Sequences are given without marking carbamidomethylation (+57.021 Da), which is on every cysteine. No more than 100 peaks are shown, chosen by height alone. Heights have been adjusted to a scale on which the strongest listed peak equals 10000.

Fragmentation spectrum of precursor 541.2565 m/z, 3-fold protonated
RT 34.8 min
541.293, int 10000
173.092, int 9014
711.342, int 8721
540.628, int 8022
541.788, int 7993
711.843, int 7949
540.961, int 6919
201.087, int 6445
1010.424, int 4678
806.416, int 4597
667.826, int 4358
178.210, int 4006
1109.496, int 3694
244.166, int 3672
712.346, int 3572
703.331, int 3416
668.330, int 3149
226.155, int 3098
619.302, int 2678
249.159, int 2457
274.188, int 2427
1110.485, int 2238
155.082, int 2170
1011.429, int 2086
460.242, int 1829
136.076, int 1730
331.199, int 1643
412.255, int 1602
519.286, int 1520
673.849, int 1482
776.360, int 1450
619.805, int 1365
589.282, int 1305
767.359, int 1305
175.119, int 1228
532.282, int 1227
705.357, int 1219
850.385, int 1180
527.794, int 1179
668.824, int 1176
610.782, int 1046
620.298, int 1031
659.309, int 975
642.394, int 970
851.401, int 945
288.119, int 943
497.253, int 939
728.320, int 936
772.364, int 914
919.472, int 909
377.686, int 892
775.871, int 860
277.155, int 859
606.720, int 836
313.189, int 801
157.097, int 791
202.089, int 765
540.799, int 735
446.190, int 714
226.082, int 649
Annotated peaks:
- y3-H2O^2, 157.10
- a2, 173.09
- b2, 201.09
- b2+i, 202.09
- y2-H2O, 226.16
- y2, 244.17
- b3, 288.12
- y3-H2O, 313.19
- y3, 331.20
- b7-H2O^2, 377.69
- int SPKV, 412.26
- y4, 460.24
- y5, 589.28
- y10-NH3^2, 610.78
- y10^2, 619.30
- y10^2+i, 619.81
- y11-NH3^2, 659.31
- y11^2, 667.83
- y11^2+i, 668.33
- y6, 703.33
- y12^2, 711.34
- y12^2+i, 711.84
- y12^2+2i, 712.35
- y13-NH3^2, 767.36
- b7, 772.36
- y13^2, 775.87
- y7, 850.39
- y8, 1010.42
- y8+i, 1011.43
- y9, 1109.50
Peptide call: AESPKVCFNEESPK
Reliability: 99%
Alternatives: none close
PTMs: only the fixed ones
Precursor error: +1.4 ppm
Bond coverage: 12 of 13
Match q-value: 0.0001
Order not fixed by the main ion series: P13-K14

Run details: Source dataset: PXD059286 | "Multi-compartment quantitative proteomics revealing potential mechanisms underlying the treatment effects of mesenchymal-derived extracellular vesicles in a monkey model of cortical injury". The sample was obtained from Macaca mulatta. Conditions of this sample: material: depleted plasma; health: cortical injury of primary motor cortex; time: 14 days after injury (before second infusion). The digest was prepared with trypsin. Precursors were fragmented using HCD; instrument: Orbitrap Fusion Lumos.